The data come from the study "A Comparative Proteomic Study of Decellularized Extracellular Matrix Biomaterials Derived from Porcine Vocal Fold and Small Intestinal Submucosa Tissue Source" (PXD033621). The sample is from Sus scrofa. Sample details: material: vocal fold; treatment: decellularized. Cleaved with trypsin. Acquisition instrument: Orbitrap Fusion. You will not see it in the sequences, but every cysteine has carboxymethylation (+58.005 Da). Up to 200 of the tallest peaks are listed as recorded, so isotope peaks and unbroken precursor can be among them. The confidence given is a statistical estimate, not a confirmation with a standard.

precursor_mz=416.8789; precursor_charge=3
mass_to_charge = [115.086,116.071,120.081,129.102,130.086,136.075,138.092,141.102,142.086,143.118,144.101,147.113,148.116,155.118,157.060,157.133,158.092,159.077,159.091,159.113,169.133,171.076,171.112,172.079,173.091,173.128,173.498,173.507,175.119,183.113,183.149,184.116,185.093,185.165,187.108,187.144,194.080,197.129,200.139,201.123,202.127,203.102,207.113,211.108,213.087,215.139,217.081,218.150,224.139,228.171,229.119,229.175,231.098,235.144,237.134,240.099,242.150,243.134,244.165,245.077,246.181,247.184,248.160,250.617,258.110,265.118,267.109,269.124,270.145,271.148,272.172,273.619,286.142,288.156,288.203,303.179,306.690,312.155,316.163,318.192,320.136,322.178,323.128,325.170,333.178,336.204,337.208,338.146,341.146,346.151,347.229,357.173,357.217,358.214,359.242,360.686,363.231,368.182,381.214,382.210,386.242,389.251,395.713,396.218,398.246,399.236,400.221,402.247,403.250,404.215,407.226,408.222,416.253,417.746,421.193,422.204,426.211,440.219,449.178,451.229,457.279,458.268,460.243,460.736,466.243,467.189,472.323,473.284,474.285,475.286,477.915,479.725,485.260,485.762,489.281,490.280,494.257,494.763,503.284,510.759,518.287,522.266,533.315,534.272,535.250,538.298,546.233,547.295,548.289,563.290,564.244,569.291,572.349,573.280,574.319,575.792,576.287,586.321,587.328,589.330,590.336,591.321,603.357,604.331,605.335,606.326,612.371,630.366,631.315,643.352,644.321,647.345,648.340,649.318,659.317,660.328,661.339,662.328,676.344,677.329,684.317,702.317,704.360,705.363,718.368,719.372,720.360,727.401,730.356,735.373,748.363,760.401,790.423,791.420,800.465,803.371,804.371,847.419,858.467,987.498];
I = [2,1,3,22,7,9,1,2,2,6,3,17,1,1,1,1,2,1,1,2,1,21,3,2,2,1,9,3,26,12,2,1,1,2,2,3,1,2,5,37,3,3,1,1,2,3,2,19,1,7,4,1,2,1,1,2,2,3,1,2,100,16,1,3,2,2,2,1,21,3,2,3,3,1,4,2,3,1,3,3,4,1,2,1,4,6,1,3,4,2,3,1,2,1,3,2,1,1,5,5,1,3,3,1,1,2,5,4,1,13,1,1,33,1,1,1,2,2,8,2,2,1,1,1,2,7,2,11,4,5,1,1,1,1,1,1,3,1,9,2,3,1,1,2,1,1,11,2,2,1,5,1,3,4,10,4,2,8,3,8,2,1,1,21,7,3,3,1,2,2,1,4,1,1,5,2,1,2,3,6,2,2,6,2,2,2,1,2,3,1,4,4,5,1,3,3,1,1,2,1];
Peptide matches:
1. EVTEFGRPDAK | 99%
PTMs: none; Formula: C54H85N15O19; Monoisotopic mass: 1247.6146 Da; Error: +0.2 ppm; Share of listed intensity explained: 17%; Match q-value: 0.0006; Measured neutral mass: 1247.615 Da
Peak identities: Imm-F (120.08); y1-H2O (129.10); y1-NH3 (130.09); y1 (147.11); y1 M+1 (148.12); y2-H2O (200.14); a2 (201.12); a2 M+1 (202.13); b2-H2O (211.11); y2 (218.15); b2 (229.12); b3-H2O (312.16); y6^2 (322.18); y3 (333.18); y7^2 (395.71); y7^2 M+1 (396.22); y8-H2O^2 (451.23); y9^2 (510.76); y6 (643.35); y7 (790.42); y7 M+1 (791.42)
Likely also present: HVVPNEVAVQR [z=3] - y1 (175.12); b2 (237.13); y2 (303.18); b3 (336.20); y3 (402.25); y4 (473.28); b5 (547.30); y5 (572.35); b6 (676.34)